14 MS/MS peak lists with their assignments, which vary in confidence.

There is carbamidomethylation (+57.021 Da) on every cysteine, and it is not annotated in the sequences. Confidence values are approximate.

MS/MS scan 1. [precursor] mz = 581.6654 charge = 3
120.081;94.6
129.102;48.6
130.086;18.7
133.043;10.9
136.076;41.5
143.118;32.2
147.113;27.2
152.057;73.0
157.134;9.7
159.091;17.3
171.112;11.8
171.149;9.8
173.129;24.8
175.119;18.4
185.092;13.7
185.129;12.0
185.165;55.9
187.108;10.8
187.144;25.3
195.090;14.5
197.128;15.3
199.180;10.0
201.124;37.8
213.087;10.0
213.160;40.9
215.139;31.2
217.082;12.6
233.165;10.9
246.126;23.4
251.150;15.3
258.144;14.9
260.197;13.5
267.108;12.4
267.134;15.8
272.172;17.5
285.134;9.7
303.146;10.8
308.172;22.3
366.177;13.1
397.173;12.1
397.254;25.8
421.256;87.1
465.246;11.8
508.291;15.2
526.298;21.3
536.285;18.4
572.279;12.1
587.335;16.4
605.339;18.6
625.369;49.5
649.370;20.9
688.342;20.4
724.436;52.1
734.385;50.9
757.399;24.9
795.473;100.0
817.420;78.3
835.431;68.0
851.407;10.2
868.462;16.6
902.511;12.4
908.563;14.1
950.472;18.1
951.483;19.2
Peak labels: 147.113 -> y1; 260.197 -> y2; 397.254 -> y3; 526.298 -> y4; 625.369 -> y5; 724.436 -> y6; 795.473 -> y7; 908.563 -> y8; 195.090 -> b2; 308.172 -> b3; 421.256 -> b4; 605.339 -> b6; 734.385 -> b7; 835.431 -> b8; 129.102 -> y1-H2O; 130.086 -> y1-NH3; 508.291 -> y4-H2O; 587.335 -> b6-H2O; 817.420 -> b8-H2O; 143.118 -> int GL-CO; 157.134 -> int IA-CO; 171.112 -> int GL; 185.092 -> int PS; 185.129 -> int IA; 187.144 -> int TI-CO; 197.128 -> int TI-H2O; 215.139 -> int TI; 217.082 -> int SE; 251.150 -> int HI; 267.108 -> int EH; 366.177 -> int VEH; 465.246 -> int VVEH
Candidates: {"HGLLPSETIAVVEHIK": "99%"}
Bond coverage: 13 of 15

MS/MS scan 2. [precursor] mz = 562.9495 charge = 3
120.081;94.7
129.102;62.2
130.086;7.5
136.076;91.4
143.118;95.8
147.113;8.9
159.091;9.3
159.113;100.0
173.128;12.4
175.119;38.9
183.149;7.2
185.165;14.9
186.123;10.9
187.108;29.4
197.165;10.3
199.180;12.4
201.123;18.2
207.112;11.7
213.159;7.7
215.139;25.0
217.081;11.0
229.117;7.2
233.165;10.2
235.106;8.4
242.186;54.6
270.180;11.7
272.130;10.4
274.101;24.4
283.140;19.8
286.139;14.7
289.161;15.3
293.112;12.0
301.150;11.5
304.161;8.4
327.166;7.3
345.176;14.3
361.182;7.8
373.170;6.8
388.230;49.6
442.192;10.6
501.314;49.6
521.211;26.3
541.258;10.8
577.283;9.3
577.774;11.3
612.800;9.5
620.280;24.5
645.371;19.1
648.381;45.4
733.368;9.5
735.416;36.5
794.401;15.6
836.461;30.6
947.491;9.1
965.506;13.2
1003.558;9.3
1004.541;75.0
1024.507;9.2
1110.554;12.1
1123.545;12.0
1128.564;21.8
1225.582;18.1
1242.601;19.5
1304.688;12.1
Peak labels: 175.119 -> y1; 289.161 -> y2; 388.230 -> y3; 501.314 -> y4; 648.381 -> y5; 735.416 -> y6; 836.461 -> y7; 965.506 -> y8; 1128.564 -> y9; 187.108 -> b2; 947.491 -> y8-H2O; 1110.554 -> y9-H2O; 442.192 -> b5-H2O; 541.258 -> b6-H2O; 159.113 -> a2; 173.128 -> int VT-CO; 185.165 -> int LV-CO; 201.123 -> int VT; 207.112 -> int SF-CO; 213.159 -> int LV; 217.081 -> int TD; 235.106 -> int SF; 274.101 -> int TDG; 293.112 -> int YE; 373.170 -> int VTDG; 120.081 -> immonium F; 136.076 -> immonium Y
Candidates: {"SVTDGVYETSFLVNR": "99%"}
Bond coverage: 10 of 14

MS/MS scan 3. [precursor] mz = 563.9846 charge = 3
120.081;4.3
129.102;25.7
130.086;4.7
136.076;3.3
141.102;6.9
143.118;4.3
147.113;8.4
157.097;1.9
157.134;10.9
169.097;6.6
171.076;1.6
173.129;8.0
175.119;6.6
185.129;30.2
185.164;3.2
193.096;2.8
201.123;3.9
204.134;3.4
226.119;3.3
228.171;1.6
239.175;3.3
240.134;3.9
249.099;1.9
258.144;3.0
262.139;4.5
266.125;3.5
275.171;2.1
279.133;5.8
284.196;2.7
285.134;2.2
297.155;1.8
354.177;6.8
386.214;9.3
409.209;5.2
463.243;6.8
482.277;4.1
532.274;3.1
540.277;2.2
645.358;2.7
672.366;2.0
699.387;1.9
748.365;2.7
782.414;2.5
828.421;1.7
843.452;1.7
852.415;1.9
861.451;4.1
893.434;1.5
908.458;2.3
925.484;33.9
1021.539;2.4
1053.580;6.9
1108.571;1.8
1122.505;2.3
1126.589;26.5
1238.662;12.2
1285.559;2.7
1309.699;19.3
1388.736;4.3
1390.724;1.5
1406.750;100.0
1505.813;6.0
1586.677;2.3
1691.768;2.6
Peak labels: 175.119 -> y1; 386.214 -> y3; 699.387 -> y6; 828.421 -> y7; 925.484 -> y8; 463.243 -> y8++; 1053.580 -> y9; 1238.662 -> y11; 1309.699 -> y12; 1406.750 -> y13; 1505.813 -> y14; 185.129 -> b2; 284.196 -> b3; 908.458 -> y8-NH3; 1388.736 -> y13-H2O; 157.134 -> a2; 141.102 -> int PA-CO; 169.097 -> int PA; 226.119 -> int PAG; 354.177 -> int PAGQ; 540.277 -> int PENAK
Candidates: {"LAVPAGQKPENAKPNR": "99%"}
Bond coverage: 10 of 15

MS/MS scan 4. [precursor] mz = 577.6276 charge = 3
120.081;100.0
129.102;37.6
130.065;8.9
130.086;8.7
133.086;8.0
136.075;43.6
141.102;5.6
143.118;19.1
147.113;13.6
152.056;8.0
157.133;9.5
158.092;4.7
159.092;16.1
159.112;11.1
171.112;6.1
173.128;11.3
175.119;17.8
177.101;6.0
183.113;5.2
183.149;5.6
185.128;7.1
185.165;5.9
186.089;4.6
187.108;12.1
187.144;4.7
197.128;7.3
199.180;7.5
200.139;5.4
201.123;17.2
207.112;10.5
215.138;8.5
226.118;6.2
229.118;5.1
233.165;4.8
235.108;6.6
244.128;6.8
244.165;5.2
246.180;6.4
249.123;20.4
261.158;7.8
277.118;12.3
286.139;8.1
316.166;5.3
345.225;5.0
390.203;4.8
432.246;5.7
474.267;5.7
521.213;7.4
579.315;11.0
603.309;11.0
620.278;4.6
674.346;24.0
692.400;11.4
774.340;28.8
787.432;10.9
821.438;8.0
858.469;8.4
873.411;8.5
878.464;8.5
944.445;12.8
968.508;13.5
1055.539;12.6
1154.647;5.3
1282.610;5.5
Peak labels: 175.119 -> y1; 345.225 -> y3; 474.267 -> y4; 603.309 -> y5; 674.346 -> y6; 787.432 -> y7; 858.469 -> y8; 774.340 -> b6; 873.411 -> b7; 944.445 -> b8; 158.092 -> y1-NH3; 120.081 -> immonium F
Candidates: {"RDFPEEVAIAEELGR": "99%"}
Bond coverage: 8 of 14

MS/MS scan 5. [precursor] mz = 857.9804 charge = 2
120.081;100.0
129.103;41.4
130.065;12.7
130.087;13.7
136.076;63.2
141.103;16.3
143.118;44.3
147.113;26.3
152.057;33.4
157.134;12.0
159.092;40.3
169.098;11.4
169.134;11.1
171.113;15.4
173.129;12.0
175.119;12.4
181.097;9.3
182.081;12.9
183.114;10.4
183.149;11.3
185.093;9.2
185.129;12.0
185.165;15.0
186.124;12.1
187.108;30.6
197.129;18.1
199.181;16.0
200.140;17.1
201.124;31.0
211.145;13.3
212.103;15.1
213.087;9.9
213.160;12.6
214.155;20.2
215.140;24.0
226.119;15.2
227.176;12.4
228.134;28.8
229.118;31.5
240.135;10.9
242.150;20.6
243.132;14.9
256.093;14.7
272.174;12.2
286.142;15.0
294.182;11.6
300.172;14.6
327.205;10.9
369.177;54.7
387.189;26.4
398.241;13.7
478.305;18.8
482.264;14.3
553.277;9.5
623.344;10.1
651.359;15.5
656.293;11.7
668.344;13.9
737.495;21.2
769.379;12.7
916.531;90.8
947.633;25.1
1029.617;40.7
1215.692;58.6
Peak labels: 147.113 -> y1; 294.182 -> y2; 478.305 -> y4; 916.531 -> y9; 1029.617 -> y10; 1215.692 -> y11; 229.118 -> b2; 286.142 -> b3; 387.189 -> b4; 129.103 -> y1-H2O; 130.087 -> y1-NH3; 369.177 -> b4-H2O; 482.264 -> b5-H2O; 668.344 -> b6-H2O; 201.124 -> a2; 143.118 -> int LG-CO; 157.134 -> int LA-CO; 171.113 -> int LG; 185.129 -> int LA; 185.165 -> int VL-CO; 197.129 -> int TI-H2O; 212.103 -> int PN; 213.160 -> int VL; 215.140 -> int TI; 272.174 -> int IW-CO; 300.172 -> int IW; 398.241 -> int NAVL; 120.081 -> immonium F; 159.092 -> immonium W
Candidates: {"LDGTIWLGPNAVLAFK": "99%"}
Bond coverage: 9 of 15

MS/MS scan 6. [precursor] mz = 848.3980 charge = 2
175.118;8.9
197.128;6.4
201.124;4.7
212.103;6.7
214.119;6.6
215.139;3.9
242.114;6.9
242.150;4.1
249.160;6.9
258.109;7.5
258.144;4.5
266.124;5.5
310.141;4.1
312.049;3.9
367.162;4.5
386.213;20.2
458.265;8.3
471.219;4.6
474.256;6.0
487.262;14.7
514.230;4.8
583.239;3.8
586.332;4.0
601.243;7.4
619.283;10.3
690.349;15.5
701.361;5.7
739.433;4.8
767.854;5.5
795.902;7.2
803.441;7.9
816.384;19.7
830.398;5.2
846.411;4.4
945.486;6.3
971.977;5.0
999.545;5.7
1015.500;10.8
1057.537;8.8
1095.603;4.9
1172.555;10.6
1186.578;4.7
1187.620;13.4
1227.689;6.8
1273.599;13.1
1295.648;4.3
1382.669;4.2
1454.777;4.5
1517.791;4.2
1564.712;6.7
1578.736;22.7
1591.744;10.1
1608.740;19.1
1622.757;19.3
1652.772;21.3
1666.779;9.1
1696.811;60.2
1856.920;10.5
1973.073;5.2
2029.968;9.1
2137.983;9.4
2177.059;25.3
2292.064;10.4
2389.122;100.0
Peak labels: 175.118 -> y1; 386.213 -> y3; 487.262 -> y4; 586.332 -> y5; 701.361 -> y6; 816.384 -> y7; 1057.537 -> y9; 1172.555 -> y10; 1273.599 -> y11; 258.109 -> b3-H2O
Candidates: {"TSSFTDQLDDVTPNR": "99%"}
Bond coverage: 9 of 14

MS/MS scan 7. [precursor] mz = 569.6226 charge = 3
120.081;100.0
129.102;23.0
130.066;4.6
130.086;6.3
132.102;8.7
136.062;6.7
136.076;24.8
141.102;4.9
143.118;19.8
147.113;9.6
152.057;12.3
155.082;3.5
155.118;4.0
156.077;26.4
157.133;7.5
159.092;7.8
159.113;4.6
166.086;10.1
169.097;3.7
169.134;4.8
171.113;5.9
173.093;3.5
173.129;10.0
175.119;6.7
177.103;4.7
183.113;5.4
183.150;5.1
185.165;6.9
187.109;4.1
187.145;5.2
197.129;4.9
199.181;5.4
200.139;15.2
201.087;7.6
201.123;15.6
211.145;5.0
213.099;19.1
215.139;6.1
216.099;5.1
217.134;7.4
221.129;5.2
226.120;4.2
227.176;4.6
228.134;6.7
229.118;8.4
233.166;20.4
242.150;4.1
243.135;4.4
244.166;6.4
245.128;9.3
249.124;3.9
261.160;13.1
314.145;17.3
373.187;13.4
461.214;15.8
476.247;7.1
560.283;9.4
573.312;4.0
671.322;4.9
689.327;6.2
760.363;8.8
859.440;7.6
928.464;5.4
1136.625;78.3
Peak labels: 147.113 -> y1; 560.283 -> b5; 129.102 -> y1-H2O; 130.086 -> y1-NH3; 120.081 -> immonium F
Candidates: {"QAVNFVVQGSAADLCK": "60%", "other": "40%"}

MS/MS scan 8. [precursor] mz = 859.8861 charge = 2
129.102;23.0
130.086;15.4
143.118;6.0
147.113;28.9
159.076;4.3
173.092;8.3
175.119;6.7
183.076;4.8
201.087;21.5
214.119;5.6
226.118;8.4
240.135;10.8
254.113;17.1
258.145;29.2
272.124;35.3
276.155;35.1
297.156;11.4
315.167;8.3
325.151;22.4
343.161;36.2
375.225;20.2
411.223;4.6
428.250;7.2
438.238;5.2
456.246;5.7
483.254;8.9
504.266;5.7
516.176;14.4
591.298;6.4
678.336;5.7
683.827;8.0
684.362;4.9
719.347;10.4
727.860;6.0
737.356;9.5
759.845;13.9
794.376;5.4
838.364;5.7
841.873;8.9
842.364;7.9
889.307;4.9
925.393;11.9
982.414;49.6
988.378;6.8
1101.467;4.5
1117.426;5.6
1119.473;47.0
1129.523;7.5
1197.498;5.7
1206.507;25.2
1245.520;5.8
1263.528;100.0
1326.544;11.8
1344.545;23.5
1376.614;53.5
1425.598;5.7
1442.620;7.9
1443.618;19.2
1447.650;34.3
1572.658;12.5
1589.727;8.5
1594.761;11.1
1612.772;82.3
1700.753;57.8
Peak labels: 147.113 -> y1; 276.155 -> y2; 375.225 -> y3; 504.266 -> y4; 591.298 -> y5; 678.336 -> y6; 838.364 -> y7; 925.393 -> y8; 982.414 -> y9; 1119.473 -> y10; 1206.507 -> y11; 1263.528 -> y12; 1376.614 -> y13; 1447.650 -> y14; 759.845 -> y15++; 1589.727 -> y16; 201.087 -> b2; 272.124 -> b3; 343.161 -> b4; 456.246 -> b5; 737.356 -> b8; 794.376 -> b9; 1344.545 -> b14; 1443.618 -> b15; 1572.658 -> b16; 129.102 -> y1-H2O; 130.086 -> y1-NH3; 258.145 -> y2-H2O; 1101.467 -> y10-H2O; 1245.520 -> y12-H2O; 183.076 -> b2-H2O; 254.113 -> b3-H2O; 325.151 -> b4-H2O; 438.238 -> b5-H2O; 719.347 -> b8-H2O; 1197.498 -> b13-H2O; 1326.544 -> b14-H2O; 1425.598 -> b15-H2O; 173.092 -> a2; 315.167 -> a4; 428.250 -> a5; 214.119 -> int AAA
Candidates: {"EAAALGSHGSCSSEVEK": "99%"}
Bond coverage: 16 of 16

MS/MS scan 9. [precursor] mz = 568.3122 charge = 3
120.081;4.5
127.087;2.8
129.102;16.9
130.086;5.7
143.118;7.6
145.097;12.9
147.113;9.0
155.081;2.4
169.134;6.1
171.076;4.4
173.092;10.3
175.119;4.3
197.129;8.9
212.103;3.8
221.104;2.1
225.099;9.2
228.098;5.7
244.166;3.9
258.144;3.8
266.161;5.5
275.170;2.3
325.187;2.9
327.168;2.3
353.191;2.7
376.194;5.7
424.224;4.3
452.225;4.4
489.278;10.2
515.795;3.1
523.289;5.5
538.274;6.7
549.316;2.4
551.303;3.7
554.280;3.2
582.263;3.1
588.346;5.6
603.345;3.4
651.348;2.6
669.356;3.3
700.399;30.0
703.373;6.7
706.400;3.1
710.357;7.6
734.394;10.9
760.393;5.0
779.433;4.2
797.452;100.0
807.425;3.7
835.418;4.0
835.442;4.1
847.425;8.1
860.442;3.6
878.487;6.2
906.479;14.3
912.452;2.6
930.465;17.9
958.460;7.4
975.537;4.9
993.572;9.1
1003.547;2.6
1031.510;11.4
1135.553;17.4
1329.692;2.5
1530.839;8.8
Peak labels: 147.113 -> y1; 275.170 -> y2; 603.345 -> y5; 700.399 -> y6; 797.452 -> y7; 993.572 -> y9; 1530.839 -> y14; 173.092 -> b2; 582.263 -> b6; 710.357 -> b7; 906.479 -> b9; 1329.692 -> b13; 129.102 -> y1-H2O; 130.086 -> y1-NH3; 258.144 -> y2-NH3; 155.081 -> b2-H2O; 212.103 -> b3-H2O; 145.097 -> a2; 878.487 -> a9; 169.134 -> int PV-CO; 197.129 -> int PV; 225.099 -> int SH; 266.161 -> int HK; 327.168 -> int PTQ; 353.191 -> int SHK; 523.289 -> int PPTQV; 651.348 -> int PPTQVQ
Candidates: {"ATGQSHKPVPPTQVQK": "99%"}
Bond coverage: 9 of 15

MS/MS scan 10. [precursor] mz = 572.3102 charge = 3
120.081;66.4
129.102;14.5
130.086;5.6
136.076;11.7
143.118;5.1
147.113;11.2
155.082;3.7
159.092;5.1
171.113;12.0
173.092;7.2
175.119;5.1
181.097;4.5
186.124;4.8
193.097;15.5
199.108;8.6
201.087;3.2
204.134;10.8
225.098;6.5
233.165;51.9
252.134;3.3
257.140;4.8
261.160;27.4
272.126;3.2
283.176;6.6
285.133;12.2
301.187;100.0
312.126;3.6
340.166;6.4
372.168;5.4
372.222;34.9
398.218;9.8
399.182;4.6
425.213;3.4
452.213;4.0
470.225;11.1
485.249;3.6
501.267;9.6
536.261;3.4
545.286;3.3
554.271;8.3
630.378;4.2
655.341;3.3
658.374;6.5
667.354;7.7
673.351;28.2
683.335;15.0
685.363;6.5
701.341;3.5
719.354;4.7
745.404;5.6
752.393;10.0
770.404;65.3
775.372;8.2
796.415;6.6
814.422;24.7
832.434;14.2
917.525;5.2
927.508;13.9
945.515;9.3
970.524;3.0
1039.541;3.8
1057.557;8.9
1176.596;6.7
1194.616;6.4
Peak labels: 147.113 -> y1; 204.134 -> y2; 301.187 -> y3; 372.222 -> y4; 501.267 -> y5; 673.351 -> y7; 770.404 -> y8; 970.524 -> y10; 1057.557 -> y11; 1194.616 -> y12; 261.160 -> b2; 658.374 -> b5; 745.404 -> b6; 832.434 -> b7; 945.515 -> b8; 129.102 -> y1-H2O; 130.086 -> y1-NH3; 186.124 -> y2-H2O; 283.176 -> y3-H2O; 655.341 -> y7-H2O; 752.393 -> y8-H2O; 1039.541 -> y11-H2O; 1176.596 -> y12-H2O; 814.422 -> b7-H2O; 927.508 -> b8-H2O; 233.165 -> a2; 630.378 -> a5; 917.525 -> a8; 155.082 -> int PG; 171.113 -> int PT-CO; 173.092 -> int TA; 181.097 -> int PT-H2O; 199.108 -> int PT; 201.087 -> int AE; 225.098 -> int HS; 257.140 -> int FH-CO; 272.126 -> int AEA; 285.133 -> int FH; 372.168 -> int FHS; 398.218 -> int IFH; 425.213 -> int HSSL; 470.225 -> int PTAEA; 485.249 -> int IFHS; 545.286 -> int FIFH; 120.081 -> immonium F
Candidates: {"LFIFHSSLPTAEAPGK": "99%"}
Bond coverage: 12 of 15

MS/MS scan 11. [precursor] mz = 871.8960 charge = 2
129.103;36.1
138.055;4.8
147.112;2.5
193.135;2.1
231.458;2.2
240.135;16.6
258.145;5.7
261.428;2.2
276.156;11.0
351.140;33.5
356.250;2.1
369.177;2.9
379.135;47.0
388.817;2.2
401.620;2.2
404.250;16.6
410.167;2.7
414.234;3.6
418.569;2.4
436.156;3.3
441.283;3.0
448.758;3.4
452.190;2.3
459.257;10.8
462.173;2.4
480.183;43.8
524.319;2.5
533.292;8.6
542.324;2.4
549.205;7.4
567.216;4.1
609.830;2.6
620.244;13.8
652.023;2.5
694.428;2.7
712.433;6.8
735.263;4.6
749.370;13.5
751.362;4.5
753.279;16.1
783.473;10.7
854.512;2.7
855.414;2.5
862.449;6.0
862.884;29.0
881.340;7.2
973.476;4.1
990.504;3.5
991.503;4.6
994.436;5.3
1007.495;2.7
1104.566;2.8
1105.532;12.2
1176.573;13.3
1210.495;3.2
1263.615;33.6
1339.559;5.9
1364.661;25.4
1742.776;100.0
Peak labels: 147.112 -> y1; 276.156 -> y2; 404.250 -> y3; 533.292 -> y4; 1210.495 -> b10; 1339.559 -> b11; 129.103 -> y1-H2O; 258.145 -> y2-H2O; 862.884 -> prec-H2O++
Candidates: {"SDM[Oxidation]DVQKFNEEKEK": "90%"}
Bond coverage: 4 of 13

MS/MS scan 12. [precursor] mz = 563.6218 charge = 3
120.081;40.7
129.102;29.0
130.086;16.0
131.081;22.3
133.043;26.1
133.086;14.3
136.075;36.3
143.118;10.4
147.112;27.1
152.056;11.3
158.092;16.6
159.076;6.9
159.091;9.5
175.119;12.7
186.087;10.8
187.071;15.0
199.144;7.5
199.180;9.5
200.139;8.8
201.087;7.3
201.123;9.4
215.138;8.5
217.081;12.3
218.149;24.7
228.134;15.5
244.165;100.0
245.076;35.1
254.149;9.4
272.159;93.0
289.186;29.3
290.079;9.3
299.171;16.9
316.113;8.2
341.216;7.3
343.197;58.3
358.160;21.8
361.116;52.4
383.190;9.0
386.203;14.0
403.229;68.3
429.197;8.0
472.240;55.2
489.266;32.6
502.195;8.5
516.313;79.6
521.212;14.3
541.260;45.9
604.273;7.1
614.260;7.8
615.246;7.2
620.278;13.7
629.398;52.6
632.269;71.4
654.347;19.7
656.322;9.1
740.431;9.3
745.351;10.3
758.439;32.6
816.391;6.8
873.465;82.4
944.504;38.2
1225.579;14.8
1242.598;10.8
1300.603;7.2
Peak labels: 175.119 -> y1; 403.229 -> y3; 758.439 -> y6; 873.465 -> y7; 159.076 -> b2; 272.159 -> b3; 158.092 -> y1-NH3; 386.203 -> y3-NH3; 740.431 -> y6-H2O; 254.149 -> b3-H2O; 383.190 -> b4-NH3; 131.081 -> a2; 244.165 -> a3; 358.160 -> int EEV
Candidates: {"SALQSQSNDLLEEVR": "85%", "other": "15%"}
Bond coverage: 6 of 14

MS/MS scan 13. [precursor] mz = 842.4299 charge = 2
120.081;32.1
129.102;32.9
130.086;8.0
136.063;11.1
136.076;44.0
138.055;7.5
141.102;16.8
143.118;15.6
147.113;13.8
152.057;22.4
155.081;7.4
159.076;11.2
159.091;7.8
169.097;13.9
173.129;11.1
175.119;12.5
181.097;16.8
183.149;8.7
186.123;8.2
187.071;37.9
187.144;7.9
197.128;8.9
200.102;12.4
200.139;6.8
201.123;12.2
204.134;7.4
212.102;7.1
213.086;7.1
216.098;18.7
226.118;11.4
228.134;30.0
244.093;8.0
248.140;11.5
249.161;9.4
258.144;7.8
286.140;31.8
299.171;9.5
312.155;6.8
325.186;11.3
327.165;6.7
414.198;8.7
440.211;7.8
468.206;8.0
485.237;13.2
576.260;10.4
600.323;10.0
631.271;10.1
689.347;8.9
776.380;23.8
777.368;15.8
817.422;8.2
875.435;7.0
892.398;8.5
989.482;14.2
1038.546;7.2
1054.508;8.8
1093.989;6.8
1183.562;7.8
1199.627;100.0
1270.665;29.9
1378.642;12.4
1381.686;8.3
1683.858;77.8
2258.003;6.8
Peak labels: 147.113 -> y1; 204.134 -> y2; 576.260 -> y5; 689.347 -> y6; 776.380 -> y7; 989.482 -> y9; 1199.627 -> y11; 600.323 -> y11++; 1270.665 -> y12; 187.071 -> b2; 286.140 -> b3; 414.198 -> b4; 485.237 -> b5; 129.102 -> y1-H2O; 130.086 -> y1-NH3; 186.123 -> y2-H2O; 1381.686 -> y13-NH3; 468.206 -> b5-NH3; 159.076 -> a2; 258.144 -> a3; 1683.858 -> prec; 299.171 -> int AVQ; 325.186 -> int PLN
Candidates: {"DAVQAPLNVSLNEEGK": "99%"}
Bond coverage: 10 of 15

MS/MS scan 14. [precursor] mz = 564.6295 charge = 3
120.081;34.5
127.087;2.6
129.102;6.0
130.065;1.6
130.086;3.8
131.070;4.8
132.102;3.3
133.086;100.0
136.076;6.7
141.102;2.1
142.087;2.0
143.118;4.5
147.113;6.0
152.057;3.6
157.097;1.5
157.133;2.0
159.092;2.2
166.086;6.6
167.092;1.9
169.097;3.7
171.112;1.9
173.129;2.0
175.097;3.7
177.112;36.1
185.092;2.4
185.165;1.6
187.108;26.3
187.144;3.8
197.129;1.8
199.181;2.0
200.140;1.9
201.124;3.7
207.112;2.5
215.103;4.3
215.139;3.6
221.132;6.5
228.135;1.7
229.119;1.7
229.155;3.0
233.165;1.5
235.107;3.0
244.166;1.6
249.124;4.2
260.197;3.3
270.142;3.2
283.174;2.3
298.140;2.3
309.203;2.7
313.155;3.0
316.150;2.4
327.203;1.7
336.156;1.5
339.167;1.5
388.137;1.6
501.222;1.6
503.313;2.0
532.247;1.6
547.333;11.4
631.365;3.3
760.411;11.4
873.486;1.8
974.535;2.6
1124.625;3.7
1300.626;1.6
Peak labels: 147.113 -> y1; 260.197 -> y2; 187.144 -> y3++; 631.365 -> y5; 760.411 -> y6; 873.486 -> y7; 974.535 -> y8; 215.103 -> b2; 316.150 -> b3; 129.102 -> y1-H2O; 130.086 -> y1-NH3; 1124.625 -> y10-H2O; 298.140 -> b3-H2O; 532.247 -> b5-H2O; 187.108 -> a2; 336.156 -> int TFS; 388.137 -> int EEE; 501.222 -> int IEEE; 120.081 -> immonium F
Candidates: {"DVTFSPATIEEELIK": "99%"}
Bond coverage: 9 of 14

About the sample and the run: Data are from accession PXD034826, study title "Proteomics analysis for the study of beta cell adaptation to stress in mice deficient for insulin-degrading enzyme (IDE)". Organism of origin: Mus musculus. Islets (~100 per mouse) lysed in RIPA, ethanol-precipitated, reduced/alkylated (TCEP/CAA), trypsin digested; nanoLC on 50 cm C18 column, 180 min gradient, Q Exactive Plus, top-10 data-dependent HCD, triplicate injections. For digestion, trypsin was used. The software merged each recognised isotope cluster into one peak at charge 1.